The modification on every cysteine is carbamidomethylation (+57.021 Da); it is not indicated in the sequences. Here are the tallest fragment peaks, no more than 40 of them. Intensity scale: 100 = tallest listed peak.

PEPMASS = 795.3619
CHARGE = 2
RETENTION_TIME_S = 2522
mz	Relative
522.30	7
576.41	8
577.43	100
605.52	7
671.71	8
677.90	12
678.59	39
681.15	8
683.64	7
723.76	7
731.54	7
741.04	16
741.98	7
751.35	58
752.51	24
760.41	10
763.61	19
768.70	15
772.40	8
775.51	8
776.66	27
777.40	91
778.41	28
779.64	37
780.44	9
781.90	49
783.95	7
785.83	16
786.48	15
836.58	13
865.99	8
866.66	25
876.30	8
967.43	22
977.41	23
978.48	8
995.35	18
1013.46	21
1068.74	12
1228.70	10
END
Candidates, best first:
  CSNCTTSTTPLWR[Label:13C(6)] (confidence 99%)
PTMs: a heavy SILAC label on R13; Formula: C58[13C]6H102N20O23S2; Theoretical neutral mass: 1588.7069 Da; Intensity explained: 38%; Backbone bonds with an ion: 7 of 12; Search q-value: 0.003; Source protein: Transcriptional regulatory protein GAT1 (GAT1, P43574); Residues: 310-322; Taxon: Saccharomyces cerevisiae; Observed mass: 1588.709 Da
Peak assignments: 522.30 = b4; 577.43 = y4; 605.52 = b5-H2O; 678.59 = y5; 779.64 = y6; 786.48 = p-H2O++; 866.66 = y7; 967.43 = y8; 995.35 = b9-H2O; 1013.46 = b9; 1068.74 = y9; 1228.70 = y10

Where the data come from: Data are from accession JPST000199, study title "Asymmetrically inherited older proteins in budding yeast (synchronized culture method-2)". This one is from Saccharomyces cerevisiae. The enzyme used for digestion was trypsin. Acquired on LTQ Orbitrap. Fragment tolerance: 0.5 m/z.